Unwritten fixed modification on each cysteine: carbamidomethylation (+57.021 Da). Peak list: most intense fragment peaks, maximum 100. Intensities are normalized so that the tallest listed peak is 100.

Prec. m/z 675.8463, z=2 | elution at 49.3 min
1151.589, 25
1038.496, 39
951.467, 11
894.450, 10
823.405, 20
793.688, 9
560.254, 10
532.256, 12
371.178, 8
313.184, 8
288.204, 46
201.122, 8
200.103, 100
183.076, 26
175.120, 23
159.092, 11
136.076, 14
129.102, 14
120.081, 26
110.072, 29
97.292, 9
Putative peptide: AQLSGAFAAMDLR [high]
Theoretical neutral mass: 1349.6762 Da | Mass error: +1.4 ppm | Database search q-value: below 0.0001 | Source protein: Uncharacterized protein (CCNA_00729, A0A0H3C7N4) | Residues: 320-332 | Protein's organism: Caulobacter vibrioides | Precursor neutral mass: 1349.678 Da
Fragment annotation:
120.08  imm F
175.12  y1
183.08  b2-NH3
200.10  b2
201.12  internal LS
288.20  y2
313.18  b3
823.41  y7
894.45  y8
951.47  y9
1038.50  y10
1151.59  y11

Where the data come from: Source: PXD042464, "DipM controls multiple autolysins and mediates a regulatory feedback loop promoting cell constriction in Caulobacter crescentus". This one is from Caulobacter vibrioides. Sample details: strain: NA1000 derivative; material: cells; extract: anti-FLAG co-immunoprecipitation after formaldehyde crosslinking. Digestion enzyme: trypsin. Instrument: Q Exactive Plus, HCD.